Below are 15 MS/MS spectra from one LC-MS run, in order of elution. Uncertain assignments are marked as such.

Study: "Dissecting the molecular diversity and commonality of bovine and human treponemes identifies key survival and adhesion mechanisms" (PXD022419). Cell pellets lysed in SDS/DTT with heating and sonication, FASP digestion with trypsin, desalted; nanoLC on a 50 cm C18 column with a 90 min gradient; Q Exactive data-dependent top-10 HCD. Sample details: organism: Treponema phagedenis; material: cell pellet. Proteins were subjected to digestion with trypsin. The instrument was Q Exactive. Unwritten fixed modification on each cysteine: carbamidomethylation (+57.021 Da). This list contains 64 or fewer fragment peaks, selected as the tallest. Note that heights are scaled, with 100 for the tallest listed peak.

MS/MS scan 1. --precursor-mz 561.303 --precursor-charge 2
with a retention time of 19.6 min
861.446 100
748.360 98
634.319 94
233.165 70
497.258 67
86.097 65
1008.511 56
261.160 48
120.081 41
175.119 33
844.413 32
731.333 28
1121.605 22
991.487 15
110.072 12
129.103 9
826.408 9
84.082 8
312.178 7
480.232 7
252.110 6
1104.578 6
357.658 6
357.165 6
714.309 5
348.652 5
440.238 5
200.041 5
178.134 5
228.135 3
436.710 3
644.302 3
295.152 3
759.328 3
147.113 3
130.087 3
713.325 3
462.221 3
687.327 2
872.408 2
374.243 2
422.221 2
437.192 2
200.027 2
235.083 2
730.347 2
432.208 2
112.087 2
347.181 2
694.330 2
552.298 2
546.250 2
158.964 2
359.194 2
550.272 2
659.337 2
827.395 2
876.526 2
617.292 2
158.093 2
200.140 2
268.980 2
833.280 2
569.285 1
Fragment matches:
175.119  y1+ +R
312.178  y2+ +H
440.238  y3+ +Q
497.258  y4+ +G
634.319  y5+ +H
748.360  y6+ +N
861.446  y7+ +L
1008.511  y8+ +F
261.160  b2+ +IF
374.243  b3+ +L
158.093  y1-NH3+
295.152  y2-NH3+
480.232  y4-NH3+
617.292  y5-NH3+
731.333  y6-NH3+
844.413  y7-NH3+
991.487  y8-NH3+
233.165  a2+
552.298  precursor-H2O++
200.140  LN-CO internal
228.135  LN internal
252.110  NH internal
437.192  NHGQ internal
86.097  immonium L/I
110.072  immonium H
112.087  immonium R-NH3
120.081  immonium F
Matches:
#1 IFLNHGQHR (very strong, 99%)
Precursor neutral mass: 1120.591 Da

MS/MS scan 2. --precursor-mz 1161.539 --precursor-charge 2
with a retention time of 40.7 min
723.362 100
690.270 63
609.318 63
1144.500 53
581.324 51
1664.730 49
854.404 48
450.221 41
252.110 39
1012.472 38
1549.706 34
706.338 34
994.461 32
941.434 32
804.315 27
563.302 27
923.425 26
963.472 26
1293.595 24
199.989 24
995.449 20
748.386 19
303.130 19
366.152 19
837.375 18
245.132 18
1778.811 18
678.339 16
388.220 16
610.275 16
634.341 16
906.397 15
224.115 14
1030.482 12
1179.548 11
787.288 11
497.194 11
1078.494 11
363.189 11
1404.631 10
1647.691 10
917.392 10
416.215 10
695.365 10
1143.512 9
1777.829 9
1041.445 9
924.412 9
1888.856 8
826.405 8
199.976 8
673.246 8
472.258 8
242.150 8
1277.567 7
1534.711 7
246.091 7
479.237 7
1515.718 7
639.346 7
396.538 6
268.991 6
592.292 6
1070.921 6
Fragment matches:
363.189  y3+ +SEK
450.221  y4+ +S
563.302  y5+ +L
634.341  y6+ +A
748.386  y7+ +N
963.472  y9+ +SQ
1078.494  y10+ +D
1179.548  y11+ +T
1293.595  y12+ +N
1549.706  y15+ +GAQ
1664.730  y16+ +D
1777.829  y17+ +L
303.130  b4+
416.215  b5+ +I
1404.631  y13-NH3+
1647.691  y16-NH3+
1888.856  y18-NH3+
639.346  b7-H2O+
388.220  a5+
Matches:
#1 TSGGIQLDGAQNTDSQNALSSEK at M+1 (weak, 45%)
#2 TSGGIQ(+0.98)LDGAQNTDSQNALSSEK (weak, 45%)
The 1 Da shift has two readings: isotope or deamidation.
Precursor neutral mass: 2321.063 Da (M+1 peak)

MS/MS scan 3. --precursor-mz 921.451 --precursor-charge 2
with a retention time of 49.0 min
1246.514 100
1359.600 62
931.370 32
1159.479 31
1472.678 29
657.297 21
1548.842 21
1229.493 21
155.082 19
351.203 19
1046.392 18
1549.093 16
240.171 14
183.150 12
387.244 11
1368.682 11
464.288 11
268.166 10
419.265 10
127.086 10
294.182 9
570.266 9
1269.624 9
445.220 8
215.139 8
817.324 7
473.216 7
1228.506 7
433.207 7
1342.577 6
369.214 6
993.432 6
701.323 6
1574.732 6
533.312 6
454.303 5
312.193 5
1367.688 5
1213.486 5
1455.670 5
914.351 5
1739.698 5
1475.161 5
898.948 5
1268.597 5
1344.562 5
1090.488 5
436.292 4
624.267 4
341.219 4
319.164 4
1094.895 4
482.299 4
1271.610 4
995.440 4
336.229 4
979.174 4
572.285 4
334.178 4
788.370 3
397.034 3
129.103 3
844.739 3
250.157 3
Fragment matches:
319.164  y3+ +GDK
433.207  y4+ +N
570.266  y5+ +H
657.297  y6+ +S
817.324  y7+ +C
931.370  y8+ +N
1046.392  y9+ +D
1159.479  y10+ +L
1246.514  y11+ +S
1359.600  y12+ +L
1472.678  y13+ +L
155.082  b2+ +GP
268.166  b3+ +I
369.214  b4+ +T
482.299  b5+ +L
129.103  y1-H2O+
914.351  y8-NH3+
1228.506  y11-H2O+
1229.493  y11-NH3+
1342.577  y12-NH3+
1455.670  y13-NH3+
250.157  b3-H2O+
351.203  b4-H2O+
464.288  b5-H2O+
127.086  a2+
240.171  a3+
341.219  a4+
454.303  a5+
215.139  IT internal
294.182  PIT-H2O internal
312.193  PIT internal
Matches:
#1 GPITLLSLDNCSHNGDK at M+1 (very strong, 99%)
Precursor neutral mass: 1840.887 Da (M+1 peak)

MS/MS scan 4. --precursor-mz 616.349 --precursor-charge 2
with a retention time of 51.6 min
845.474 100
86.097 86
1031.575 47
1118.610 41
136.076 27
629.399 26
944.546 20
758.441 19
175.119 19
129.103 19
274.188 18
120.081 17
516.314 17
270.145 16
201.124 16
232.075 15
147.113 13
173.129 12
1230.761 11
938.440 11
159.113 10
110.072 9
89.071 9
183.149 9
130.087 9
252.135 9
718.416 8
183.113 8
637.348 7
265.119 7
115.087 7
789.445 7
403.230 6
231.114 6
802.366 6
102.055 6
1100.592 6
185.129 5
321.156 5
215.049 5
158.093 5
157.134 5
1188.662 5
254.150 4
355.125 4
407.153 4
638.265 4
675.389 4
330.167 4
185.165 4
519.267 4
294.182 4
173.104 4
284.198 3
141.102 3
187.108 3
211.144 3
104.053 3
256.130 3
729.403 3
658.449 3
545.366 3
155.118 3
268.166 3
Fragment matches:
175.119  y1+ +R
274.188  y2+ +V
403.230  y3+ +E
516.314  y4+ +I
629.399  y5+ +I
758.441  y6+ +E
845.474  y7+ +S
944.546  y8+ +V
1031.575  y9+ +S
1118.610  y10+ +S
201.124  b2+ +IS
158.093  y1-NH3+
1100.592  y10-H2O+
183.113  b2-H2O+
270.145  b3-H2O+
173.129  a2+
159.113  SV-CO internal
187.108  SV internal
330.167  SEI internal
86.097  immonium L/I
102.055  immonium E
Matches:
#1 ISSVSEIIEVR (very strong, 99%)
Precursor neutral mass: 1230.683 Da

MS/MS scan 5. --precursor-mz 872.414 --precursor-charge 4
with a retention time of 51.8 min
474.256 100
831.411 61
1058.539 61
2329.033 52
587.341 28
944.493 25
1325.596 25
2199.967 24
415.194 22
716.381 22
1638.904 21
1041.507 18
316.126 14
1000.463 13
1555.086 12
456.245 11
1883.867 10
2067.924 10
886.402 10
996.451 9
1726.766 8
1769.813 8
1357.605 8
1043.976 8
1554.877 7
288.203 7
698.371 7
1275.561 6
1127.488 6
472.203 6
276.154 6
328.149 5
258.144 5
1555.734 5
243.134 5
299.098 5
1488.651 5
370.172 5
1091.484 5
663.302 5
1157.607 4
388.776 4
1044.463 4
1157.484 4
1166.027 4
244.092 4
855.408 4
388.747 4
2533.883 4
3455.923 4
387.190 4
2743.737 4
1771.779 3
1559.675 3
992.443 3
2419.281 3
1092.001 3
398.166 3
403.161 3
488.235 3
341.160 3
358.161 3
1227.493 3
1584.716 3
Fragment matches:
276.154  y2+ +EK
474.256  y4+ +PT
587.341  y5+ +L
716.381  y6+ +E
831.411  y7+ +D
944.493  y8+ +L
1058.539  y9+ +N
1157.607  y10+ +V
316.126  b3+ +NSN
415.194  b4+ +V
1771.779  b15+
886.402  b15++
1000.463  b17++ +ID
1043.976  b18++ +S
1555.734  b27++
258.144  y2-H2O+
456.245  y4-H2O+
698.371  y6-H2O+
1041.507  y9-NH3+
1584.716  y14-H2O+
299.098  b3-NH3+
398.166  b4-NH3+
1092.001  b19-H2O++
243.134  EL internal
244.092  NE internal
328.149  PTE internal
358.161  IN(+0.98)E internal
472.203  NLDE internal
Matches:
#1 NSNVIN(+0.98)ETNHKEQFDIDSNEVNLDELPTEK (weak, 40%)
#2 NSNVINETN(+0.98)HKEQFDIDSNEVNLDELPTEK (very weak, 35%)
#3 NSNVINETNHKEQ(+0.98)FDIDSNEVNLDELPTEK (very weak, 10%)
Precursor neutral mass: 3485.627 Da

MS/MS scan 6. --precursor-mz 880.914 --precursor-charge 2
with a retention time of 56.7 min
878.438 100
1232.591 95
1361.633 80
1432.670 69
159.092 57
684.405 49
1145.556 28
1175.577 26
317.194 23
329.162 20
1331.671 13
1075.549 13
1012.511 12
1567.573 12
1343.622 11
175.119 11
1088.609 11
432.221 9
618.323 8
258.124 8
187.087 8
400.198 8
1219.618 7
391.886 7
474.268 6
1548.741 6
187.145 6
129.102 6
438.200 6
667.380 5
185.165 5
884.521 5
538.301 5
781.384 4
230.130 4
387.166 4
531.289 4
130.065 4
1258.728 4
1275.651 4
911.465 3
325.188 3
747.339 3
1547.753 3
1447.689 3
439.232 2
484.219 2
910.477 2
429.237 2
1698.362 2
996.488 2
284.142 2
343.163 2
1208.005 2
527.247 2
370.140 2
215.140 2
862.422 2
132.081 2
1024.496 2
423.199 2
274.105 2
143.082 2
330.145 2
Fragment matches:
175.119  y1+ +R
317.194  y3+ +AA
432.221  y4+ +D
531.289  y5+ +V
618.323  y6+ +S
781.384  y7+ +Y
878.438  y8+ +P
1145.556  y11+ +N(-17.03)GL
1232.591  y12+ +S
1361.633  y13+ +E
1432.670  y14+ +A
143.082  b2+ +AA
329.162  b3+ +W
400.198  b4+ +A
1343.622  y13-H2O+
230.130  AW-CO internal
258.124  AW internal
387.166  WAE internal
159.092  immonium W
Matches:
#1 AAWAESN(-17.03)GLPYSVDAAR (moderate, 70%)
Precursor neutral mass: 1759.813 Da

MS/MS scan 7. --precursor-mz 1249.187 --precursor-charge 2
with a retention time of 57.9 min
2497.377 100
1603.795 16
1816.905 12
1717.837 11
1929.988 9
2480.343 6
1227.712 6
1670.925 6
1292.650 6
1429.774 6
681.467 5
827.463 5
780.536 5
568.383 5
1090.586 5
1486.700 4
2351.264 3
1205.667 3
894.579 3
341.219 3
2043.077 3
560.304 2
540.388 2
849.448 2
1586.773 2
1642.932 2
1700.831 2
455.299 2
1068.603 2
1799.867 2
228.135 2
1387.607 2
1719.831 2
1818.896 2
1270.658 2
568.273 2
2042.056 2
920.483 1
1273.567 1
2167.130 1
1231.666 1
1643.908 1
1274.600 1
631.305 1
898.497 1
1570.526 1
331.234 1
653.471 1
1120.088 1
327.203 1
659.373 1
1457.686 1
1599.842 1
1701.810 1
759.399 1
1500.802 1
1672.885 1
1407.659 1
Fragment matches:
331.234  y3+ +AIK
560.304  y5+ +ND
659.373  y6+ +V
827.463  y8+ +PA
898.497  y9+ +A
1068.603  y11+ +AV
1270.658  y13+ +SD
1407.659  y14+ +D(+21.98)
1603.795  y16+ +PV
1717.837  y17+ +N
1816.905  y18+ +V
1929.988  y19+ +I
2043.077  y20+ +L
455.299  b4+
568.383  b5+ +L
681.467  b6+ +I
780.536  b7+ +V
894.579  b8+ +N
1227.712  b11+ +PVD(+21.98)
1429.774  b13+ +SD
1500.802  b14+ +A
1670.925  b16+ +VA
2167.130  b21+
2351.264  b23+ +AI
1586.773  y16-NH3+
1799.867  y18-NH3+
540.388  a5+
653.471  a6+
2497.377  precursor+
228.135  VQ internal
327.203  VQV internal
341.219  QVL internal
568.273  PAVNDA internal
Matches:
#1 KVQVLIVNPVDSDAVAPAVNDAIK, carrying a sodium ion in place of a proton (+21.982 Da) at an undetermined site (strong, 90%)
Precursor neutral mass: 2496.359 Da

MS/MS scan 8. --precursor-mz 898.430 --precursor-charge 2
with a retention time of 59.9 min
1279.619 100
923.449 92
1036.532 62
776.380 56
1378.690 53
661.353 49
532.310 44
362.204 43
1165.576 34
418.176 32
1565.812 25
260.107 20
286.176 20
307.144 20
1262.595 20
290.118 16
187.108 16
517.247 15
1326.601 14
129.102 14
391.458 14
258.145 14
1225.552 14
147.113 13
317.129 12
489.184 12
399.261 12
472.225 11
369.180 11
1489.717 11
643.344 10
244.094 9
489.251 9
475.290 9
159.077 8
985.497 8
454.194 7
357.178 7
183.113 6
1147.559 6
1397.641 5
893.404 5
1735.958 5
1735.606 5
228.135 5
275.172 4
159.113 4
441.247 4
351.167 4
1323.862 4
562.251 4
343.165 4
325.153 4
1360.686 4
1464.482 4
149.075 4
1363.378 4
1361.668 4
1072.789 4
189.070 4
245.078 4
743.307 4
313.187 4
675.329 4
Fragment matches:
147.113  y1+ +K
275.172  y2+ +Q
362.204  y3+ +S
475.290  y4+ +L
532.310  y5+ +G
661.353  y6+ +E
776.380  y7+ +D
923.449  y8+ +F
1036.532  y9+ +L
1165.576  y10+ +E
1279.619  y11+ +N
1378.690  y12+ +V
159.077  b2+ +TG
290.118  b3+ +M
418.176  b4+ +Q
517.247  b5+ +V
129.102  y1-H2O+
258.145  y2-NH3+
643.344  y6-H2O+
1147.559  y10-H2O+
1262.595  y11-NH3+
1360.686  y12-H2O+
1361.668  y12-NH3+
1489.717  y13-NH3+
743.307  b7-NH3+
489.251  a5+
189.070  GM internal
228.135  QV internal
244.094  NE internal
245.078  DE internal
260.107  MQ internal
317.129  GMQ internal
325.153  VNE-H2O internal
343.165  VNE internal
357.178  NEL internal
Matches:
#1 TGMQVNELFDEGLSQK (very strong, 99%)
Precursor neutral mass: 1794.845 Da

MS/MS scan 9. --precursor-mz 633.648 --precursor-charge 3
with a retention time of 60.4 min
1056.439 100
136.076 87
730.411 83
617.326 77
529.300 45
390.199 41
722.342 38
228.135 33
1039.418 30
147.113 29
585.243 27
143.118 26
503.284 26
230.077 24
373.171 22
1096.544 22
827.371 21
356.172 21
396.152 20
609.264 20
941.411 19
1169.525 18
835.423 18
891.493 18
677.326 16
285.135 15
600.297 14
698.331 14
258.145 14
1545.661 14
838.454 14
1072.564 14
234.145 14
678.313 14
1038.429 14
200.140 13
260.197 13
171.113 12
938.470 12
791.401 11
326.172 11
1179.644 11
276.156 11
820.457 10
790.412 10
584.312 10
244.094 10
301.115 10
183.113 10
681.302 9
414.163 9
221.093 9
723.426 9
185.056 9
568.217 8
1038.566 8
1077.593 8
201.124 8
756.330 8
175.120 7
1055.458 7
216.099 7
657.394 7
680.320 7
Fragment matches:
147.113  y1+ +K
276.156  y2+ +E
390.199  y3+ +N
503.284  y4+ +I
617.326  y5+ +N
730.411  y6+ +L
1072.564  y10+
230.077  b2+ +N(+0.98)N
301.115  b3+ +A
585.243  b5+ +FH
698.331  b6+ +I
827.371  b7+ +E
941.411  b9+ +GG
1056.439  b10+ +D
1169.525  b11+ +I
258.145  y2-H2O+
373.171  y3-NH3+
600.297  y5-NH3+
791.401  y14-NH3++
568.217  b5-NH3+
680.320  b6-H2O+
681.302  b6-NH3+
1038.429  b10-H2O+
1039.418  b10-NH3+
200.140  LN-CO internal
216.099  NE-CO internal
228.135  LN internal
244.094  NE internal
285.135  FH internal
356.172  AFH internal
Matches:
#1 N(+0.98)NAFHIEGGDILNINEK (weak, 50%)
#2 NN(+0.98)AFHIEGGDILNINEK (weak, 50%)
Too few site-determining ions to place the modification firmly.
Precursor neutral mass: 1897.922 Da

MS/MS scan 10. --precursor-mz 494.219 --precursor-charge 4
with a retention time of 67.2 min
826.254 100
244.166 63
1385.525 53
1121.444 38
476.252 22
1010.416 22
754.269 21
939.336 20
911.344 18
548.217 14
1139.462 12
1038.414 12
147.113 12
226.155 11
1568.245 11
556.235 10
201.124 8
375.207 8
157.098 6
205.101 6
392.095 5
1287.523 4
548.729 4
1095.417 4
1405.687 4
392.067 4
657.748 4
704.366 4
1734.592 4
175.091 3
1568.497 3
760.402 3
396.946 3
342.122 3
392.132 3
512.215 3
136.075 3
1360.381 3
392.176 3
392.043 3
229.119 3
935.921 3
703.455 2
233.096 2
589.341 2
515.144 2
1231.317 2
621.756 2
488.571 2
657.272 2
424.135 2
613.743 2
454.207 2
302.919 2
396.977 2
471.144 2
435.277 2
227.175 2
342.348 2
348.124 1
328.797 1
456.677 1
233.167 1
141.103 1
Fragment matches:
147.113  y1+ +K
244.166  y2+ +P
375.207  y3+ +M
476.252  y4+ +T
589.341  y5+ +I
704.366  y6+ +D
826.254  b7+
939.336  b8+ +L
1038.414  b9+ +V
1139.462  b10+ +T
1385.525  b12+ +MD
226.155  y2-H2O+
1121.444  b10-H2O+
175.091  a2+
911.344  a8+
1010.416  a9+
201.124  VT internal
205.101  TM-CO internal
229.119  DI internal
233.096  TM internal
348.124  TMD internal
Matches:
#1 AMCPNVDLVTMDITMPK + a calcium ion in place of two protons (+37.947 Da) (site open) (strong, 90%)
Precursor neutral mass: 1972.847 Da

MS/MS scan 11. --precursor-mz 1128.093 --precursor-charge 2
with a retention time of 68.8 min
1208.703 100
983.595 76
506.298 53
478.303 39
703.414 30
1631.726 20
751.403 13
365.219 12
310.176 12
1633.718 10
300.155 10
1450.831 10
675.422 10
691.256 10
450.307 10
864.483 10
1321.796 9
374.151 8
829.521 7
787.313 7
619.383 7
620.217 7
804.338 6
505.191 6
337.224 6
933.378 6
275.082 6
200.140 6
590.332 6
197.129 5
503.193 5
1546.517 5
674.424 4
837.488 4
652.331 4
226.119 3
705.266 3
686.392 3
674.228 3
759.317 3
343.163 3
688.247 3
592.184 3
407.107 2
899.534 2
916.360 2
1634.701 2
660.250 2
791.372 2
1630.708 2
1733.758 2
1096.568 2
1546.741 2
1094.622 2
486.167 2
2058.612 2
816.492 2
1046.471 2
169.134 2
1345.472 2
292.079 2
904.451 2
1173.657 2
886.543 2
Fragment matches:
310.176  y2+ +YK
506.298  y4+ +PV
619.383  y5+ +L
829.521  y7+ +PL
886.543  y8+ +G
983.595  y9+ +P
1208.703  y11+ +PQ
1321.796  y12+ +I
1450.831  y13+ +E
300.155  b3+ +IAD
705.266  b6+ +MCN
804.338  b7+ +V
933.378  b8+ +E
1046.471  b9+ +I
1094.622  y10-NH3+
688.247  b6-NH3+
787.313  b7-NH3+
916.360  b8-NH3+
169.134  PV-CO internal
197.129  PV internal
226.119  PQ internal
275.082  CN internal
292.079  MC internal
343.163  NVE internal
365.219  PGPL internal
374.151  CNV internal
407.107  DMC internal
478.303  PGPLL internal
503.193  CNVE internal
505.191  MCNV internal
590.332  PQPGPL internal
Matches:
#1 IADMCNVEIPQPGPLLPVYK at M+1 (very strong, 99%)
Precursor neutral mass: 2254.171 Da (M+1 peak)

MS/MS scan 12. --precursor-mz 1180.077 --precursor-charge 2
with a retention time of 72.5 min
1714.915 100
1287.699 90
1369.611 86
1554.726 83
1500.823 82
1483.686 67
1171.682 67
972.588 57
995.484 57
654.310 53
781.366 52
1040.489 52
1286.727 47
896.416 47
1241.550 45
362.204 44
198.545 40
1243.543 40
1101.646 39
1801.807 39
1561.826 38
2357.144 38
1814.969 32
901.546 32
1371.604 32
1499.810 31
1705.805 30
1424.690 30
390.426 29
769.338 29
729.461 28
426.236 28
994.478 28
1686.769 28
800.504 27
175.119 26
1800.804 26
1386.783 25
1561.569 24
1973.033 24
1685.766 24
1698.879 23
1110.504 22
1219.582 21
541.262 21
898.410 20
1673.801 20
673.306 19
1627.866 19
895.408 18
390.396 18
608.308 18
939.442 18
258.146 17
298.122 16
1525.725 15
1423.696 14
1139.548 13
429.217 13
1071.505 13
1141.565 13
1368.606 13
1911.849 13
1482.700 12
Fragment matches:
362.204  y3+ +SQK
654.310  y5+ +YE
769.338  y6+ +D
939.442  y8+ +GI
1040.489  y9+ +T
1139.548  y10+ +V
1423.696  y12+ +HF
1071.505  b10+
1141.565  y20-H2O++
258.146  a3+
2357.144  precursor+
1424.690  y12+ 13C
Matches:
#1 GIDGTELFTHFVTGIDYESQK at M+2 (strong, 90%)
Precursor neutral mass: 2358.139 Da (M+2 peak)

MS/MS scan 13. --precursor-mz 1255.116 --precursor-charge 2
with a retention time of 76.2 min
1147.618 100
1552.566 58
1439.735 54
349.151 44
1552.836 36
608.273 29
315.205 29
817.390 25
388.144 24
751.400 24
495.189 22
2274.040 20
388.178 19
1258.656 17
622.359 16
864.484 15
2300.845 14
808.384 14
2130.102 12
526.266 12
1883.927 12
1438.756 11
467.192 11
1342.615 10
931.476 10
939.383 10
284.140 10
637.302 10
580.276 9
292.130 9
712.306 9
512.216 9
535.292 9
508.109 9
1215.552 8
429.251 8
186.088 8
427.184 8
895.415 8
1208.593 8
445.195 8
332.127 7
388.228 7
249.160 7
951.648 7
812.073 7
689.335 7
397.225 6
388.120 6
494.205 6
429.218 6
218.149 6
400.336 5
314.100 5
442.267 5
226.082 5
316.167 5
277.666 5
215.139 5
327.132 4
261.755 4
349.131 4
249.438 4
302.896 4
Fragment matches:
218.149  y2+ +AK
622.359  y5+ +YQI
751.400  y6+ +E
864.484  y7+ +L
1147.618  y9+ +PW
1438.756  y11+ +YQ
186.088  b2+ +QG
349.151  b3+ +Y
512.216  b4+ +Y
442.267  y4-NH3+
1258.656  y10-NH3+
332.127  b3-NH3+
494.205  b4-H2O+
495.189  b4-NH3+
608.273  b5-NH3+
939.383  b8-NH3+
397.225  PWL internal
429.218  WLE internal
445.195  IDDT internal
526.266  PWLE internal
689.335  PWLEY internal
817.390  PWLEYQ internal
Matches:
#1 QGYYIDDTIYQPWLEYQIAK at M+2 (strong, 85%)
Precursor neutral mass: 2508.217 Da (M+2 peak)

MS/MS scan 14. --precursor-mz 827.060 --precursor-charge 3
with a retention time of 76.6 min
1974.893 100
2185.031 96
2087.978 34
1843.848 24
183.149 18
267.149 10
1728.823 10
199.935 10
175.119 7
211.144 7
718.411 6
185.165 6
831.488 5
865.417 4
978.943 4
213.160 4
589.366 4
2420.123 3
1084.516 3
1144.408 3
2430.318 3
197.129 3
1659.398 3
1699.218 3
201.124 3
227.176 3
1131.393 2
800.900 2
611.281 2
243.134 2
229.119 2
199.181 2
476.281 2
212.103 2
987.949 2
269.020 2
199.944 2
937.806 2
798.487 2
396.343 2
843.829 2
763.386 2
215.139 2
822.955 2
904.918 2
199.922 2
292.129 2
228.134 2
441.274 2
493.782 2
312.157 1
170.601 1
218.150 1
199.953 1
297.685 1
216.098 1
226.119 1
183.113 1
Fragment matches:
175.119  y1+ +R
476.281  y4+ +TTV
589.366  y5+ +L
718.411  y6+ +E
831.488  y7+ +L
1728.823  y15+
1843.848  y16+ +D
1974.893  y17+ +M
987.949  y17++
2087.978  y18+ +I
2185.031  y19+ +P
978.943  y17-H2O++
267.149  a2+
183.113  SL-H2O internal
183.149  PI-CO internal
197.129  LT-H2O internal
201.124  SL internal
211.144  PI internal
215.139  LT internal
243.134  EL internal
Matches:
#1 FFPIMDENSLSSEELELTTVR + a sodium ion in place of a proton (+21.982 Da) (site open) (strong, 90%)
Precursor neutral mass: 2478.158 Da

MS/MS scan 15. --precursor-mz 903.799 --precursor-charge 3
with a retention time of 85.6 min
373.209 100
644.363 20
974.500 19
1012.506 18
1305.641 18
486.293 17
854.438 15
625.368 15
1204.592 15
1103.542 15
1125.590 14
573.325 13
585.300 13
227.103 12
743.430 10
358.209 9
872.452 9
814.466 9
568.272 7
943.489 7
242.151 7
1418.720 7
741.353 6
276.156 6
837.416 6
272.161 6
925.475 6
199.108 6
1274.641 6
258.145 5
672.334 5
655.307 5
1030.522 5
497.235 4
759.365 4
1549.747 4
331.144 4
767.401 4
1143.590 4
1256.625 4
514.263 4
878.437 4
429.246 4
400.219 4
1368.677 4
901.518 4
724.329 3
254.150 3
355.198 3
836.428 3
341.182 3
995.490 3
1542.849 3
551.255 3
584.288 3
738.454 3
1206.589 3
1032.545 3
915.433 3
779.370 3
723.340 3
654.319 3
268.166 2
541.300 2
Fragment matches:
276.156  y2+ +EK
373.209  y3+ +P
486.293  y4+ +I
573.325  y5+ +S
644.363  y6+ +A
743.430  y7+ +V
814.466  y8+ +A
974.500  y9+ +C
1103.542  y10+ +E
1204.592  y11+ +T
1305.641  y12+ +T
1418.720  y13+ +L
272.161  b3+ +SAL
400.219  b4+ +Q
514.263  b5+ +N
585.300  b6+ +A
672.334  b7+ +S
759.365  b8+ +S
872.452  b9+ +I
943.489  b10+ +A
1030.522  b11+ +S
258.145  y2-H2O+
355.198  y3-H2O+
254.150  b3-H2O+
497.235  b5-NH3+
568.272  b6-NH3+
654.319  b7-H2O+
655.307  b7-NH3+
741.353  b8-H2O+
854.438  b9-H2O+
925.475  b10-H2O+
1012.506  b11-H2O+
1125.590  b12-H2O+
199.108  PE-CO internal
227.103  PE internal
242.151  LQ internal
331.144  CAV internal
Matches:
#1 SALQNASSIASLM(+15.99)LTTECAVASIPEK at M+1 (strong, 90%)
Precursor neutral mass: 2708.375 Da (M+1 peak)